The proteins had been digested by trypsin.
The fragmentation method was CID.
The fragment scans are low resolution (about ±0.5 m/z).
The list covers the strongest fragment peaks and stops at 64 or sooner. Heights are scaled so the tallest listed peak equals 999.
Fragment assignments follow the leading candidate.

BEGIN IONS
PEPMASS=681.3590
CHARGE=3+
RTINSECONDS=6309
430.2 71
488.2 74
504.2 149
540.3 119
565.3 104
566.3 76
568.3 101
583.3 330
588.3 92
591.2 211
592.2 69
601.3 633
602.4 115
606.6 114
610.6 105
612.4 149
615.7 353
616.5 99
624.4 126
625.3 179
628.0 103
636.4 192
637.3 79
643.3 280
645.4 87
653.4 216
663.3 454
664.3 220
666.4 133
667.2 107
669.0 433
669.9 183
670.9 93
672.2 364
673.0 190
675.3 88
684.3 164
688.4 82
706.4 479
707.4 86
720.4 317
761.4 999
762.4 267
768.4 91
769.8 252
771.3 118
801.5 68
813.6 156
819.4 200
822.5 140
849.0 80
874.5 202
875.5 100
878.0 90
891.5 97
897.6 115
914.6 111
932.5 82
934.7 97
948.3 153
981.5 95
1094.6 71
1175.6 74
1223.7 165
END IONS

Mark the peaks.
504.2 (y4), 591.2 (y5), 706.4 (y6), 819.4 (y7), 948.3 (y8), 636.4 (y11++), 822.5 (y15++), 914.6 (y17++), 684.3 (b7), 771.3 (b8), 981.5 (b10), 1094.6 (b11), 1223.7 (b12), 612.4 (b12++), 669.0 (b13++), 769.8 (b15++), 878.0 (b17++), 934.7 (b18++), 801.5 (y7-H2O), 849.0 (y16-H2O++), 675.3 (precursor-H2O+++), 592.2 (y5 13C), 707.4 (y6 13C)

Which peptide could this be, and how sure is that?
1. VDLAGDISPLLELDSDTLR 0.99

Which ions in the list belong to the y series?
y4, y5, y6, y7, y8, y11, y15 and y17.

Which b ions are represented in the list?
b7, b8, b10, b11, b12, b13, b15, b17 and b18.